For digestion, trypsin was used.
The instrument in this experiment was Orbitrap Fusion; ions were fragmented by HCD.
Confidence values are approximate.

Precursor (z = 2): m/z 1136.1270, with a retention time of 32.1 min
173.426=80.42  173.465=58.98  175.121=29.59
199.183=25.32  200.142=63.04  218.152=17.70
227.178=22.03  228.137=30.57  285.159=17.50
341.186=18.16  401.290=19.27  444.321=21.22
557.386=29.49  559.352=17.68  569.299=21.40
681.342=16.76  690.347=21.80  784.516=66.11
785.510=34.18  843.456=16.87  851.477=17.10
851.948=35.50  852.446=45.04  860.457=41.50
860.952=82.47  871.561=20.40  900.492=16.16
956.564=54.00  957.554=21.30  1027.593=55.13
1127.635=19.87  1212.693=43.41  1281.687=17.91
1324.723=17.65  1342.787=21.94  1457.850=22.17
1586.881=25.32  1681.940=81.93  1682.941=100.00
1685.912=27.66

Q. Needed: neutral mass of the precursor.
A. 2270.239 Da, calculated as (m/z − 1.00728) × 2.

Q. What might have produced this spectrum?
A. NIGTSLVEDDKLDLAKDLLAK
Conf.: very strong, 99%

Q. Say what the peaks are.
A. {"a2": 200.142, "y2": 218.152, "b2": 228.137, "b3": 285.159, "y4": 444.321, "y5": 559.352, "b6-NH3": 569.299, "y15++": 843.456, "y8": 871.561, "p-NH3++": 1127.635, "y12": 1342.787, "y13": 1457.850, "y14": 1586.881, "y15": 1685.912}

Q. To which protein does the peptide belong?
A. Phosphoglycerate kinase (pgk, Q8RFN7), residues 239 to 259.

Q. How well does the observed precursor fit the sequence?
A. The calculated value is m/z 1136.1257, and the resulting error is +1.1 ppm.

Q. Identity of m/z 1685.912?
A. It is y15 at m/z 1685.912: the last 15 residues (VEDDKLDLAKDLLAK), charge 1+.

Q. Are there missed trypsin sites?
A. 2, located after K11 and K16.